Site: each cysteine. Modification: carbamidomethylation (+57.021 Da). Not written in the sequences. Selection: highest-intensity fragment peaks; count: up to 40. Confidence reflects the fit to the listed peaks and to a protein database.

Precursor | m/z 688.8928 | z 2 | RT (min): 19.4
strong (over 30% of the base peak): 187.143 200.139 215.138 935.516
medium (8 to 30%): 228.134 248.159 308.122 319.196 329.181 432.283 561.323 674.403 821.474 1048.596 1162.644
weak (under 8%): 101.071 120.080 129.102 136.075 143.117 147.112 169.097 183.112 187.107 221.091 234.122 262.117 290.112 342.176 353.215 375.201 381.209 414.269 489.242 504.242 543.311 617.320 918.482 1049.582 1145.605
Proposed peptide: TLNINFIELATK
P(correct): 0.99
Modifications: none; Formula: C63H105N15O19; Calculated monoisotopic mass: 1375.7711 Da; Backbone bonds with an ion: 10 of 11; Source protein: Multifunctional protein pyr1-3 (pyr1-3, P20054); Observed mass: 1375.771 Da
Peak labels: 120.08 immonium F; 129.10 y1-H2O; 147.11 y1; 187.14 a2; 200.14 int. LN-CO; 215.14 b2; 228.13 int. LN; 234.12 int. NF-CO; 248.16 y2; 262.12 int. NF; 319.20 y3; 329.18 b3; 342.18 int. NIN; 375.20 int. INF; 414.27 y4-H2O; 432.28 y4; 489.24 int. NINF; 504.24 int. NFIE; 543.31 y5-H2O; 561.32 y5; 674.40 y6; 821.47 y7; 918.48 y8-NH3; 935.52 y8; 1048.60 y9; 1145.61 y10-NH3; 1162.64 y10

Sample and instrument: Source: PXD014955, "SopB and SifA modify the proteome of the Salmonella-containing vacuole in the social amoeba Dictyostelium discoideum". Species in the dataset: Dictyostelium discoideum and Salmonella enterica subsp. enterica serovar Typhimurium str. 14028S. Protease: trypsin. The mass spectrometer used was Q Exactive, with HCD as the fragmentation method.